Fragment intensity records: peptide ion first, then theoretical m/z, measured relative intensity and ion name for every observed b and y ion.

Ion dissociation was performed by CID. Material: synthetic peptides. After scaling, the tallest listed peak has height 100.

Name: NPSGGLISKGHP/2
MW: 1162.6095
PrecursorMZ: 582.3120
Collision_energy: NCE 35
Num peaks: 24
212.103 5 b2
253.130 2 y2
299.135 5 b3
310.151 2 y3
356.156 2 b4
404.737 3 y8^2+
413.178 3 b5
427.740 1 b9^2+
433.248 2 y9^2+
438.246 11 y4
476.764 17 y10^2+
525.278 100 y5
526.262 12 b6
638.362 10 y6
639.346 10 b7
726.378 2 b8
751.446 7 y7
808.468 8 y8
854.473 3 b9
865.489 18 y9
911.495 4 b10
952.521 6 y10
1048.553 18 b11
1049.574 7 y11

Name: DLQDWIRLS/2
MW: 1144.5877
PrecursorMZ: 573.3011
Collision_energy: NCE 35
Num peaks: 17
219.134 15 y2
229.118 9 b2
357.177 9 b3
375.235 93 y3
459.246 60 y7^2+
464.238 38 b7^2+
472.204 16 b4
488.319 56 y4
515.788 13 y8^2+
520.780 100 b8^2+
658.283 32 b5
674.398 20 y5
771.367 59 b6
789.425 47 y6
917.484 19 y7
927.468 71 b7
1040.552 8 b8

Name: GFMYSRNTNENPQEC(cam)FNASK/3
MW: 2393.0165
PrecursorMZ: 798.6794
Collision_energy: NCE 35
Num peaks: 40
234.145 1 y2
305.182 4 y3
336.138 3 b3
419.225 6 y4
492.216 2 y8^2+
499.201 2 b4
536.237 2 b9^2+
540.743 100 y9^2+
566.293 7 y5
586.233 2 b5
597.764 20 y10^2+
600.759 11 b10^2+
657.780 32 b11^2+
662.285 4 y11^2+
706.307 7 b12^2+
719.307 6 y12^2+
726.324 23 y6
742.334 4 b6
769.831 2 y13^2+
770.336 12 b13^2+
826.852 8 y14^2+
834.857 15 b14^2+
855.367 20 y7
856.377 10 b7
904.903 4 y15^2+
914.872 4 b15^2+
948.419 15 y16^2+
957.425 5 b8
983.425 7 y8
988.407 7 b16^2+
1029.950 27 y17^2+
1045.428 7 b17^2+
1071.468 7 b9
1080.478 59 y9
1095.471 15 y18^2+
1124.463 5 b19^2+
1194.521 11 y10
1200.510 10 b10
1314.553 31 b11
1323.563 1 y11

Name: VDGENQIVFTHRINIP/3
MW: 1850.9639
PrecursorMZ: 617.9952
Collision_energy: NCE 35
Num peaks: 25
215.103 5 b2
272.124 4 b3
375.224 5 y6^2+
401.167 2 b4
425.748 6 y7^2+
499.283 37 y8^2+
515.210 2 b5
548.817 19 y9^2+
605.359 12 y10^2+
612.383 2 y5
643.268 3 b6
669.388 11 y11^2+
698.852 2 b12^2+
726.410 53 y12^2+
749.442 3 y6
756.352 3 b7
790.931 5 y13^2+
812.416 2 b14^2+
819.442 100 y14^2+
850.489 7 y7
855.421 3 b8
868.958 4 b15^2+
876.955 41 y15^2+
997.558 2 y8
1096.626 2 y9